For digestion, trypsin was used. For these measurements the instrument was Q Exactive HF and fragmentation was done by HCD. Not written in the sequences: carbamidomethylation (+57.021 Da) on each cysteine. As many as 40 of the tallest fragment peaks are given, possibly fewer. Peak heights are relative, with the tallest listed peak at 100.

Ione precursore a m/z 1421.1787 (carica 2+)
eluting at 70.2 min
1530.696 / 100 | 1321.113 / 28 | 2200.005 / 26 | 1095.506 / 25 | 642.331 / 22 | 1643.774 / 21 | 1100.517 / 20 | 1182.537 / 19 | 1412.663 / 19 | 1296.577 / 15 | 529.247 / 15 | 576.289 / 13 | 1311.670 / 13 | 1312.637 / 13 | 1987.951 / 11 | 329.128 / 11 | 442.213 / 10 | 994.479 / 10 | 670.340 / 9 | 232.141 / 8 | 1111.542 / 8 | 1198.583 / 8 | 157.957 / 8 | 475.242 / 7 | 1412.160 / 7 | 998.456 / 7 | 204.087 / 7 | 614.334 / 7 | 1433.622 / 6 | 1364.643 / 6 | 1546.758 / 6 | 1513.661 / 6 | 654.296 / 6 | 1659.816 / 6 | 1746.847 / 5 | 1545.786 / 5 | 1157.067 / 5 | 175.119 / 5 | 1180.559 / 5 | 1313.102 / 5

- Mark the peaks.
  175.119 = y1, 232.141 = y2, 329.128 = int(PAC), 442.213 = int(PACL), 475.242 = y4, 529.247 = b5, 576.289 = y5, 614.334 = a6, 642.331 = b6, 654.296 = int(PACLPD), 994.479 = y18 2+, 998.456 = b10, 1095.506 = y9, 1100.517 = y20 2+, 1157.067 = y21 2+, 1180.559 = b12-H2O, 1182.537 = y10, 1198.583 = b12, 1296.577 = y11, 1311.670 = b13, 1321.113 = y24 2+, 1364.643 = y25 2+, 1412.160 = parent-H2O 2+, 1412.663 = parent-NH3 2+, 1433.622 = y12, 1513.661 = y13-NH3, 1530.696 = y13, 1545.786 = b15, 1643.774 = y14, 1659.816 = b16, 1746.847 = b17, 1987.951 = y18, 2200.005 = y20

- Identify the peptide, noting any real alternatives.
  ISPACLPDSGSILPHNSPCYVTGWGR [very high]

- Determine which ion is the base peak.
  That's y13 at m/z 1530.696, in other words the last 13 residues (PHNSPCYVTGWGR), charge 1+.

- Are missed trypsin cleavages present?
  Count: 0.

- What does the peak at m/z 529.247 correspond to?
  Identity of m/z 529.247: b5 - the first 5 residues (ISPAC), charge 1+.